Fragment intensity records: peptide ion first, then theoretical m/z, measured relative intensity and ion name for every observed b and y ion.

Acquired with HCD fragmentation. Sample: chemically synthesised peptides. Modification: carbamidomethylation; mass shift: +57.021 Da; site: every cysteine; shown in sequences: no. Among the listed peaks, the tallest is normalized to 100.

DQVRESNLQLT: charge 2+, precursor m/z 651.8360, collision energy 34
peak 120.066 / 19 [y1]
peak 233.150 / 44 [y2]
peak 244.093 / 34 [b2]
peak 343.161 / 3 [b3]
peak 358.172 / 2 [b6++]
peak 361.208 / 3 [y3]
peak 415.194 / 22 [b7++]
peak 471.736 / 31 [b8++]
peak 480.759 / 1 [y8++]
peak 499.262 / 9 [b4]
peak 535.765 / 4 [b9++]
peak 592.307 / 8 [b10++]
peak 628.305 / 6 [b5]
peak 715.337 / 10 [b6]
peak 829.380 / 100 [b7]
peak 942.464 / 54 [b8]
peak 960.511 / 4 [y8]
peak 1059.579 / 2 [y9]
peak 1070.522 / 73 [b9]
peak 1183.607 / 1 [b10]

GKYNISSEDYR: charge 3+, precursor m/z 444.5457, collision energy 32
peak 175.119 / 30 [y1]
peak 186.124 / 11 [b2]
peak 227.108 / 1 [y3++]
peak 332.177 / 3 [b6++]
peak 335.146 / 2 [y5++]
peak 338.182 / 100 [y2]
peak 349.187 / 12 [b3]
peak 453.209 / 28 [y3]
peak 463.230 / 22 [b4]
peak 576.314 / 13 [b5]
peak 582.252 / 19 [y4]
peak 663.346 / 1 [b6]
peak 669.284 / 58 [y5]
peak 750.378 / 1 [b7]
peak 756.316 / 26 [y6]

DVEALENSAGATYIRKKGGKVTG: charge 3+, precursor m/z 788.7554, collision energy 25
peak 215.103 / 32 [b2]
peak 344.145 / 31 [b3]
peak 415.182 / 43 [b4]
peak 528.266 / 19 [b5]
peak 657.309 / 10 [b6]
peak 718.423 / 15 [y14++]
peak 753.941 / 16 [y15++]
peak 771.352 / 15 [b7]
peak 797.457 / 26 [y16++]
peak 854.479 / 67 [y17++]
peak 919.000 / 100 [y18++]
peak 975.542 / 69 [y19++]
peak 1011.061 / 52 [y20++]
peak 1075.582 / 37 [y21++]

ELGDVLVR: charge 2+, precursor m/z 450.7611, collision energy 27
peak 175.119 / 25 [y1]
peak 243.134 / 9 [b2]
peak 243.674 / 5 [y4++]
peak 274.187 / 38 [y2]
peak 300.155 / 1 [b3]
peak 301.187 / 1 [y5++]
peak 329.698 / 1 [y6++]
peak 386.240 / 3 [y7++]
peak 387.271 / 82 [y3]
peak 415.182 / 1 [b4]
peak 486.340 / 54 [y4]
peak 514.251 / 1 [b5]
peak 601.367 / 15 [y5]
peak 627.335 / 1 [b6]
peak 658.388 / 100 [y6]
peak 771.472 / 3 [y7]

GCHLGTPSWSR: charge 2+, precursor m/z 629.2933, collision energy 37
peak 175.119 / 100 [y1]
peak 355.118 / 28 [b3]
peak 468.202 / 3 [b4]
peak 520.767 / 4 [y9++]
peak 632.315 / 19 [y5]
peak 733.363 / 3 [y6]
peak 790.384 / 69 [y7]
peak 903.468 / 37 [y8]